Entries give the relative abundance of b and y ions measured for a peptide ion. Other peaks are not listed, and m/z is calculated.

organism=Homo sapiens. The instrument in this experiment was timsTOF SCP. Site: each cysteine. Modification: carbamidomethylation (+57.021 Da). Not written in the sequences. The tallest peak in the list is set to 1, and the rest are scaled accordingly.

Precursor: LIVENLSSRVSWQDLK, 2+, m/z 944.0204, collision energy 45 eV
375.224(0.87) = y3
455.286(0.92) = b4
503.282(1.00) = y4
569.329(0.72) = b5
689.362(0.27) = y5
769.445(0.58) = b7
776.394(0.89) = y6
875.462(0.47) = y7
1111.647(0.41) = b10
1198.679(0.09) = b11
1384.758(0.09) = b12
1561.797(0.22) = y13

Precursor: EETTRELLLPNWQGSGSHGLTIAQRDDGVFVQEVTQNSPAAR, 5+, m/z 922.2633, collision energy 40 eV
259.092(0.28) = b2
317.193(0.31) = y3
414.246(0.27) = y4
422.717(0.59) = y8²⁺
472.251(0.32) = y9²⁺
501.278(1.00) = y5
543.295(0.61) = b9²⁺
600.802(0.55) = y11²⁺
615.321(0.85) = y6
648.843(0.36) = b11²⁺
741.883(0.50) = b12²⁺
743.379(0.43) = y7
844.427(0.34) = y8
916.942(0.51) = y17²⁺
943.496(0.33) = y9
972.500(0.16) = b8
1072.538(0.21) = y10
1085.584(0.36) = b9
1103.548(0.54) = b20²⁺
1296.679(0.24) = b11

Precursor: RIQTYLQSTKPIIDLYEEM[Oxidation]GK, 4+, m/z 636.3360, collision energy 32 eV
386.663(0.92) = y6²⁺
499.299(1.00) = b4
609.255(0.75) = y5
662.362(0.75) = b5
772.318(0.82) = y6
775.446(0.31) = b6
829.467(0.97) = b14²⁺
886.009(0.85) = b15²⁺
1000.429(0.72) = y8

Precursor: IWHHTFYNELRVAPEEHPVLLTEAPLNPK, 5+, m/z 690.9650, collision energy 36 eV
244.166(0.22) = y2
284.676(0.18) = y5²⁺
287.648(0.08) = b4²⁺
300.171(0.09) = b2
320.195(0.16) = y6²⁺
338.172(0.11) = b5²⁺
358.208(0.36) = y3
411.706(0.10) = b6²⁺
435.240(0.14) = y8²⁺
437.230(0.31) = b3
471.293(0.18) = y4
493.238(0.13) = b7²⁺
550.259(0.09) = b8²⁺
568.345(1.00) = y5
574.288(0.23) = b4
614.780(0.11) = b9²⁺
639.382(0.54) = y6
646.385(0.22) = y12²⁺
671.322(0.08) = b10²⁺
675.336(0.10) = b5
714.914(0.10) = y13²⁺
749.373(0.16) = b11²⁺
768.425(0.36) = y7
779.435(0.04) = y14²⁺
798.907(0.06) = b12²⁺
822.405(0.10) = b6
834.426(0.14) = b13²⁺
869.473(0.08) = y8
892.483(0.12) = y16²⁺
947.473(0.17) = b15²⁺
977.536(0.09) = y18²⁺
982.557(0.24) = y9
985.468(0.03) = b7
1011.995(0.20) = b16²⁺
1080.524(0.04) = b17²⁺
1095.641(0.11) = y10
1194.709(0.08) = y11
1228.553(0.07) = b9
1291.762(0.04) = y12

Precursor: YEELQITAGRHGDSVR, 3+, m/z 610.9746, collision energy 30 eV
293.113(0.48) = b2
361.219(0.54) = y3
422.156(0.89) = b3
442.228(0.55) = y8²⁺
477.747(0.38) = y9²⁺
528.271(0.91) = y10²⁺
533.268(0.48) = y5
535.240(0.44) = b4
581.299(0.55) = b10²⁺
584.813(0.12) = y11²⁺
648.842(0.72) = y12²⁺
649.828(0.54) = b11²⁺
663.298(0.33) = b5
670.327(0.19) = y6
678.339(0.05) = b12²⁺
705.384(0.62) = y13²⁺
769.905(1.00) = y14²⁺
776.383(0.31) = b6
826.428(0.64) = y7
834.427(0.59) = y15²⁺

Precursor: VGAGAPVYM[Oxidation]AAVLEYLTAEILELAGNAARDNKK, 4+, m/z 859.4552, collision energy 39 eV
356.193(0.53) = b5
453.246(0.33) = b6
487.262(0.78) = y9²⁺
504.278(0.49) = y4
552.314(0.43) = b7
643.844(0.87) = y12²⁺
715.377(0.36) = b8
856.968(0.80) = y16²⁺
862.413(0.58) = b9
907.492(0.46) = y17²⁺
933.450(0.54) = b10
964.034(1.00) = y18²⁺
973.517(0.32) = y9
1004.487(0.65) = b11
1044.554(0.41) = y10
1103.555(0.65) = b12
1110.087(0.69) = y20²⁺
1166.629(0.65) = y21²⁺

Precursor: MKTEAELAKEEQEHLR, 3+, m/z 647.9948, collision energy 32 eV
425.262(0.91) = y3
490.233(0.50) = b4
501.768(0.95) = b9²⁺
554.305(0.25) = y4
626.836(0.88) = y10²⁺
690.313(0.48) = b6
726.876(0.60) = y12²⁺
791.397(1.00) = y13²⁺
811.406(0.71) = y6
827.891(0.46) = b14²⁺
841.921(0.53) = y14²⁺
884.433(0.30) = b15²⁺
940.448(0.73) = y7

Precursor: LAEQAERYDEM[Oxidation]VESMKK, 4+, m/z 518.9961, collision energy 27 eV
275.208(0.49) = y2
314.171(0.52) = b3
399.709(0.67) = b7²⁺
434.717(1.00) = y7²⁺
493.280(0.61) = y4
499.238(0.81) = y8²⁺
513.267(0.32) = b5
538.754(0.71) = b9²⁺
603.275(0.42) = b10²⁺
622.323(0.38) = y5
642.309(0.53) = b6
676.793(0.43) = b11²⁺
721.391(0.62) = y6
780.855(0.77) = y12²⁺
790.849(0.05) = b13²⁺
816.374(0.65) = y13²⁺
868.427(0.08) = y7
880.403(0.59) = y14²⁺
961.474(0.32) = b8
997.469(0.17) = y8
1076.501(0.50) = b9

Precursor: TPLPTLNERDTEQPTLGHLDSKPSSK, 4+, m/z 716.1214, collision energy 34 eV
312.192(0.50) = b3
409.245(0.53) = b4
418.230(0.85) = y4
431.237(0.88) = y8²⁺
499.767(0.98) = y9²⁺
528.278(0.67) = y10²⁺
584.820(0.81) = y11²⁺
633.357(0.73) = y6
683.870(0.66) = y13²⁺
684.344(1.00) = b12²⁺
748.373(0.78) = b13²⁺
748.384(0.41) = y7
861.468(0.41) = y8
932.476(0.29) = b17²⁺
998.508(0.27) = y18²⁺
1001.005(0.13) = b18²⁺

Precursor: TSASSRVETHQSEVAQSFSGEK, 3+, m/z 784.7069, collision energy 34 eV
592.786(1.00) = b11²⁺
654.309(0.55) = y6
700.824(0.55) = b13²⁺
782.368(0.39) = y7
818.400(0.40) = b8
832.382(0.37) = y15²⁺
1003.482(0.05) = y18²⁺
1056.507(0.38) = b10
1168.548(0.11) = y11

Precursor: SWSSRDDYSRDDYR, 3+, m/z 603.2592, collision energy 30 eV
338.182(1.00) = y2
487.720(0.29) = y7²⁺
545.233(0.43) = y8²⁺
568.236(0.45) = y4
602.747(0.71) = y9²⁺
604.284(0.18) = b5
620.771(0.24) = b10²⁺
678.284(0.52) = b11²⁺
719.311(0.80) = b6
735.798(0.58) = b12²⁺
767.829(0.72) = y12²⁺
817.329(0.26) = b13²⁺
834.338(0.40) = b7

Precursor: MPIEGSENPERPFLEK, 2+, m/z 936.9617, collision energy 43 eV
276.155(0.95) = y2
342.185(1.00) = b3
471.227(0.82) = b4
615.281(0.80) = b6
633.361(0.54) = y5
744.323(0.38) = b7
789.462(0.70) = y6
858.366(0.80) = b8
1015.557(0.30) = y8
1129.600(0.71) = y9
1240.563(0.47) = b11

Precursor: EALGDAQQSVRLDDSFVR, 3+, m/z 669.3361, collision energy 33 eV
314.171(0.57) = b3
508.288(0.56) = y4
553.801(0.71) = y9²⁺
597.317(0.38) = y10²⁺
661.347(0.15) = y11²⁺
760.894(0.59) = y13²⁺
818.408(0.71) = y14²⁺
846.919(1.00) = y15²⁺
903.461(0.40) = y16²⁺